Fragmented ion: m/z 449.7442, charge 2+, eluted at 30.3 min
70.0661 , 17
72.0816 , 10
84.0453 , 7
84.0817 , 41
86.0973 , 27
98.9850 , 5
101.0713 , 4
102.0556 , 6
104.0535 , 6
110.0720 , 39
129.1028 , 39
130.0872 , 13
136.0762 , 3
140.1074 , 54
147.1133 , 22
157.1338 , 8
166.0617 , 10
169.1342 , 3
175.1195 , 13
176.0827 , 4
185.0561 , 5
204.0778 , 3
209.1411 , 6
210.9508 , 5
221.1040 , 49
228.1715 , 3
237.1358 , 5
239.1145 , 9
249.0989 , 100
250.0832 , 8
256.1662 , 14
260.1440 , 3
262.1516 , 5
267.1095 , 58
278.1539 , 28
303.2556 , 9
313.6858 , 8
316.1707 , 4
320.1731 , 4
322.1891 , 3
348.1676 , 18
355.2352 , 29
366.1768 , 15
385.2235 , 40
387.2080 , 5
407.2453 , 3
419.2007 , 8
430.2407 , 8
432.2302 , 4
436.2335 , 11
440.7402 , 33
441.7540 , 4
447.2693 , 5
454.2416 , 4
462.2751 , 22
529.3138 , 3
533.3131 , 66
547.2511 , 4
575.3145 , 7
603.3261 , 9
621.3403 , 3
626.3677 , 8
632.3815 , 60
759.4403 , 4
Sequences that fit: {"EHVAK(+56.03)MK": 0.90}
Formula: C39H67N11O11S | Mass error: -0.4 ppm | Bond coverage: 6 of 6 | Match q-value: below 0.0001 | Source protein: Septin-7 (SEPTIN7, Q16181) | Location: 345-351 | Organism: Homo sapiens | Stretches of unproven order: none
Marked peaks: [(249.0989, "b2-H2O"), (533.3131, "y4"), (632.3815, "y5"), (267.1095, "b2"), (84.0817, "imm(K-NH3)"), (385.2235, "y6^2+"), (129.1028, "y1-H2O"), (110.0720, "imm(H)"), (440.7402, "parent-H2O^2+"), (355.2352, "int VAK(+56.03)"), (278.1539, "y2"), (147.1133, "y1"), (462.2751, "y3"), (348.1676, "b3-H2O"), (366.1768, "b3"), (256.1662, "int AK(+56.03)"), (130.0872, "y1-NH3"), (72.0816, "imm(V)"), (239.1145, "a2"), (603.3261, "b5-H2O"), (419.2007, "b4-H2O"), (84.0453, "imm(E-H2O)"), (209.1411, "int HV-CO"), (104.0535, "imm(M)"), (102.0556, "a1"), (237.1358, "int HV"), (387.2080, "int AK(+56.03)M"), (316.1707, "int K(+56.03)M"), (228.1715, "int AK(+56.03)-CO"), (260.1440, "y2-H2O"), (621.3403, "b5")]

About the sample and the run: Species sampled: Homo sapiens. Experimental condition: strain: U2OS; material: cells (histone gel bands from total extract). The digesting enzyme was trypsin. Precursors were fragmented using HCD; instrument: Q Exactive HF.